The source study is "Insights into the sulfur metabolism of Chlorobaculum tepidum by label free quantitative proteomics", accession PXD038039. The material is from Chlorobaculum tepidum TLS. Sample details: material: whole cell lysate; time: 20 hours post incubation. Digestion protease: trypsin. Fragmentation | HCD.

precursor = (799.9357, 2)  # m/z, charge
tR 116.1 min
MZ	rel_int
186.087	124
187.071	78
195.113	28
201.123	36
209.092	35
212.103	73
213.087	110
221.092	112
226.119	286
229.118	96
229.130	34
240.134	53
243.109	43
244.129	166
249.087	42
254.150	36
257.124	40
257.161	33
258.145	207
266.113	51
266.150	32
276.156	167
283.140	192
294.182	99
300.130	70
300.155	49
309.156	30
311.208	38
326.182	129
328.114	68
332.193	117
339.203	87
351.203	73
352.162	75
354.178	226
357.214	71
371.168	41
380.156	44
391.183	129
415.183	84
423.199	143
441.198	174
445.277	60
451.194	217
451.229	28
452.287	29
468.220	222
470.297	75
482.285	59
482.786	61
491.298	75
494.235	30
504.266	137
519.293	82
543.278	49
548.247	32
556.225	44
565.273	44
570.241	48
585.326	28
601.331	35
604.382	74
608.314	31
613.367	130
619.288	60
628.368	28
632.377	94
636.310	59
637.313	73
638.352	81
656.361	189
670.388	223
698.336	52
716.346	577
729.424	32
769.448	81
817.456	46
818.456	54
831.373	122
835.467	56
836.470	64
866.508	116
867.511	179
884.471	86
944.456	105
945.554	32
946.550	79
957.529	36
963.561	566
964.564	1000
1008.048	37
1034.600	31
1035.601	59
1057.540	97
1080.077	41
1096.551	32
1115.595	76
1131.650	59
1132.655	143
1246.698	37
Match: PAGGANPAPPVGPALGQK (99%)
Bond coverage: 11 of 17; Species: Chlorobaculum tepidum; Measured neutral mass: 1597.857 Da; Termini: one end was not made by the enzyme; Residues whose order the peaks leave open: P1-G3, P10-V11, P13-A14, G16-K18
What each peak is:
ion	m/z
y3	332.193
y4	445.277
y6	613.367
y7	670.388
y9	866.508
y10	963.561
y10++	482.285
y11	1034.600
y12	1131.650
b3	226.119
b4	283.140
b5	354.178
b6	468.220
b7	565.273
b8	636.310
y2-H2O	257.161
y2-NH3	258.145
b6-NH3	451.194
b7-NH3	548.247
b8-NH3	619.288
a5	326.182
a8	608.314
internal AGG	186.087
internal GAN	243.109
internal PVG	254.150
internal AGGA	257.124
internal PAP	266.150
internal PPV	294.182
internal GGAN	300.130
internal GPAL	339.203
internal PPVG	351.203
internal PAPPVG	519.293
y10++ isotope	482.786